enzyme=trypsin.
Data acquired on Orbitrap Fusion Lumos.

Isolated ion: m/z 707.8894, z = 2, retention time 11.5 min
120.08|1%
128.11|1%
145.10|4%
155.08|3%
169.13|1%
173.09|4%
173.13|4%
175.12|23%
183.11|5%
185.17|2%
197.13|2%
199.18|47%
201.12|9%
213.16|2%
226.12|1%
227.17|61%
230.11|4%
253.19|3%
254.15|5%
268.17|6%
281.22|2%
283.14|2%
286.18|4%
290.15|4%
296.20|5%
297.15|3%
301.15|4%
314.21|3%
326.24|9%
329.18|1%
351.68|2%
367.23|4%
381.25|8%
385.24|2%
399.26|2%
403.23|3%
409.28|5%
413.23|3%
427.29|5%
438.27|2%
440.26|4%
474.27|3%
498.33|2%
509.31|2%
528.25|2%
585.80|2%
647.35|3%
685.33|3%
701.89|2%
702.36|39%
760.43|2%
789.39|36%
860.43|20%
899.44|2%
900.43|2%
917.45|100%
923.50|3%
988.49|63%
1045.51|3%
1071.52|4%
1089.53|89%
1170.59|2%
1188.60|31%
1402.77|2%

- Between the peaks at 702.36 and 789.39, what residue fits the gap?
  The separation is 87.03, consistent with serine (S) at residue mass 87.03.

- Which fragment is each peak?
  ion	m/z
y1 +R	175.12
y2 +D	290.15
y3 +L	403.23
y4 +A	474.27
y6 +PM	702.36
y7 +S	789.39
y8 +A	860.43
y9 +G	917.45
y10 +A	988.49
y11 +T	1089.53
y12 +V	1188.60
b2 +LL	227.17
b3 +V	326.24
b4 +T	427.29
b5 +A	498.33
y6-NH3	685.33
y9-H2O	899.44
y9-NH3	900.43
y11-H2O	1071.52
y12-H2O	1170.59
y12-H2O++	585.80
b4-H2O	409.28
b10-H2O	923.50
a2	199.18
internal TA-CO	145.10
internal TA-H2O	155.08
internal TA	173.09
internal VT-CO	173.13
internal VT-H2O	183.11
internal LV-CO	185.17
internal VT	201.12
internal LV	213.16
internal TAG	230.11
internal LVT-H2O	296.20
internal TAGA	301.15
internal LVT	314.21
internal VTAG	329.18
internal LVTA	385.24
internal PMALD	528.25

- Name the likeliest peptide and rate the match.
  LLVTAGASPMALDR, high, 99%